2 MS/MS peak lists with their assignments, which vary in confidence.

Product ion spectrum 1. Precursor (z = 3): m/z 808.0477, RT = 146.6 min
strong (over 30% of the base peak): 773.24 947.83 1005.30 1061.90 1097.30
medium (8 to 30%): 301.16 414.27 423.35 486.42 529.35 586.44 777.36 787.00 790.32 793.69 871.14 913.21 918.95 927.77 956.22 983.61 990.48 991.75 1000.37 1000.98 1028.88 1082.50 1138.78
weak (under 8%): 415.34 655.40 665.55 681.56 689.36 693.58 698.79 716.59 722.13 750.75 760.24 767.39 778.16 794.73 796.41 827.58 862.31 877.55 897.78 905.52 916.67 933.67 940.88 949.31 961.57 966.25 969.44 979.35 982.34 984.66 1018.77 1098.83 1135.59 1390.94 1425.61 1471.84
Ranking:
1. [+43.0058]-WALDPNNESQYAYQLYYIK (prob. 80%)
2. another sequence or form (prob. 20%)
Peaks accounted for:
- 423.35: y(3)
- 586.44: y(4)
- 827.58: y(6)
- 990.48: y(7)
- 947.83: y(15) 2+
- 1005.30: y(16) 2+
- 1061.90: y(17) 2+
- 1097.30: y(18) 2+
- 301.16: b(2)
- 414.27: b(3)
- 529.35: b(4)
- 983.61: b(8)
- 918.95: b(15) 2+
- 1000.37: b(16) 2+
- 1138.78: b(18) 2+
- 991.75: b(16)-H2O 2+
- 984.66: b(8) M+1

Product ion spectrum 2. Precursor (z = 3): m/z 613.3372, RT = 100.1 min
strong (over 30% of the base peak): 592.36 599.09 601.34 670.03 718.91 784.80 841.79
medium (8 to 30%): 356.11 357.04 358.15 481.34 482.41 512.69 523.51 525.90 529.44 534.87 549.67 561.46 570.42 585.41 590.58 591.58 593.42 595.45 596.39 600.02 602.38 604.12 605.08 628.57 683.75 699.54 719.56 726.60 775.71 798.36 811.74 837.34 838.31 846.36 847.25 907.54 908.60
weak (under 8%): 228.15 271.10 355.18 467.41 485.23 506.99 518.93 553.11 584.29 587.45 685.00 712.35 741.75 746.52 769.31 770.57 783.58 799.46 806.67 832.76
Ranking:
1. [+43.0058]-LNMAEHVTEAAVIIRK (prob. 80%)
2. another sequence or form (prob. 20%)
Peaks accounted for:
- 529.44: y(4)
- 628.57: y(5)
- 699.54: y(6)
- 770.57: y(7)
- 683.75: y(12) 2+
- 718.91: y(13) 2+
- 784.80: y(14) 2+
- 841.79: y(15) 2+
- 271.10: b(2)
- 534.87: b(9) 2+
- 570.42: b(10) 2+
- 584.29: b(5)-H2O
- 585.41: b(5)-NH3
- 525.90: b(9)-H2O 2+
- 561.46: b(10)-H2O 2+ or y(15) 3+

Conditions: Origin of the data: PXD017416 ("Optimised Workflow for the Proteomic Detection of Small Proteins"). Sample: Bacillus subtilis subsp. subtilis str. 168. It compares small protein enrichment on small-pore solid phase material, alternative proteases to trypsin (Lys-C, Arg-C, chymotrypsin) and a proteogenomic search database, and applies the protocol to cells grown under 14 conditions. Recorded for this sample: strain: 168 trp+; material: cells; extract: Lys-C digest; method: LTQ Orbitrap Elite, CID. Digestion enzyme: trypsin. Fragmentation used: CID. MS2 resolution: low (0.5 m/z tolerance).